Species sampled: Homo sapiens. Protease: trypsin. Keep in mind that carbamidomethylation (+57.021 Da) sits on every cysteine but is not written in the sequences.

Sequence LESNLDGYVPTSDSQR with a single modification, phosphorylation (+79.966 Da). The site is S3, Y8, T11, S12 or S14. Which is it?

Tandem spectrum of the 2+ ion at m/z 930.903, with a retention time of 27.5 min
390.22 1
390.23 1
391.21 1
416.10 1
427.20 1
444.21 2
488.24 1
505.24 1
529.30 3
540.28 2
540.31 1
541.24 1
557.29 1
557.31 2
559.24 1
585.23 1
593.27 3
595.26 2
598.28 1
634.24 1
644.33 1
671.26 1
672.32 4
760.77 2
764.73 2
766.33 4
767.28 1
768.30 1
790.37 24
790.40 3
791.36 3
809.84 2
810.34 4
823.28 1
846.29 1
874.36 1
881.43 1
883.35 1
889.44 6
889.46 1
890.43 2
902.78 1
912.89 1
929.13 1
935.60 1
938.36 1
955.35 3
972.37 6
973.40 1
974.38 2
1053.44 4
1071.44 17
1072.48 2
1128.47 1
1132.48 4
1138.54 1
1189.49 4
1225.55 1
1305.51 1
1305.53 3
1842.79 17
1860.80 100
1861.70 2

Modification site Y8, peptide LESNLDGY(ph)VPTSDSQR. The signal assigned to y_7 at 790.37, y_8 at 889.44 and b_9 at 1071.44 is compatible with Y8 and not with T11. y_7 at 790.37, y_8 at 889.44 and b_9 at 1071.44 can be matched with the modification on Y8, but not with it on S12. Modification at Y8 explains b_6 at 672.32, y_13²⁺ at 766.33 and y_10 at 1189.49; modification at S3 does not.

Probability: 99%
Ions assigned:
505.24 → y_4
790.37 → y_7
889.44 → y_8
1132.48 → y_9
1189.49 → y_10
595.26 → y_10²⁺
766.33 → y_13²⁺
809.84 → y_14²⁺
874.36 → y_15²⁺
444.21 → b_4
557.29 → b_5
672.32 → b_6
972.37 → b_8
1071.44 → b_9
540.28 → b_5-NH3
955.35 → b_8-NH3
1053.44 → b_9-H2O
529.30 → a_5
1860.80 → prec
810.34 → y_14²⁺ isotope